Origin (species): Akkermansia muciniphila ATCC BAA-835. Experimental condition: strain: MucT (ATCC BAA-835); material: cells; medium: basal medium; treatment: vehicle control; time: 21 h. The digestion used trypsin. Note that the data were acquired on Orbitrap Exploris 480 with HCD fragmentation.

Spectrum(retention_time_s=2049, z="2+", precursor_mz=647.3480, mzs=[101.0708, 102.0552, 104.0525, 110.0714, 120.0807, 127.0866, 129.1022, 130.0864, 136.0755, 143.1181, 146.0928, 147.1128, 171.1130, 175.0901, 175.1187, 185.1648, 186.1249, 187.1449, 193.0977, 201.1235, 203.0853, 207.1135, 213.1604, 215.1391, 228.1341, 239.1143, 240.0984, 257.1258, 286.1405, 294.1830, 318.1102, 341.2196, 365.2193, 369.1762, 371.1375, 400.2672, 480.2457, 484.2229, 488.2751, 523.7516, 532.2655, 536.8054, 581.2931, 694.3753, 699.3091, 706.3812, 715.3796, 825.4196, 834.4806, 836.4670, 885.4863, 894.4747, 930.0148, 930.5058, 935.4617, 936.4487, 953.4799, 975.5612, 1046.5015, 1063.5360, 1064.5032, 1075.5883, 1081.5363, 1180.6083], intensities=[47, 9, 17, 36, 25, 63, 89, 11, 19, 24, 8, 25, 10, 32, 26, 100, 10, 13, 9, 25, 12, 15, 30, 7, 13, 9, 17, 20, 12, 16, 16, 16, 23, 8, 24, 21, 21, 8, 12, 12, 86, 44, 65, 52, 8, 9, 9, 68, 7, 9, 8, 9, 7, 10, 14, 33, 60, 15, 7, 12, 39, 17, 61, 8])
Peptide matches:
* LVQQMLTDAFK - high
Error: +1.2 ppm
Share of listed intensity explained: 62%
Cleavages seen: 10 of 10
Source protein: Type II secretion system protein E (Amuc_1586, B2ULL9)
Neutral mass: 1292.681 Da
Order not fixed by the main ion series: none
Peaks accounted for: y1 = 147.1128; y2 = 294.1830; y3 = 365.2193; y4 = 480.2457; y5 = 581.2931; y6 = 694.3753; y7 = 825.4196; y8 = 953.4799; y9 = 1081.5363; y10 = 1180.6083; b2 = 213.1604; b3 = 341.2196; y1-H2O = 129.1022; y1-NH3 = 130.0864; y8-H2O = 935.4617; y8-NH3 = 936.4487; y9-H2O = 1063.5360; y9-NH3 = 1064.5032; y9-H2O++ = 532.2655; a2 = 185.1648; LT-CO internal = 187.1449; LT internal = 215.1391; VQ internal = 228.1341; QQ internal = 257.1258; immonium Q = 101.0708; immonium M = 104.0525; immonium F = 120.0807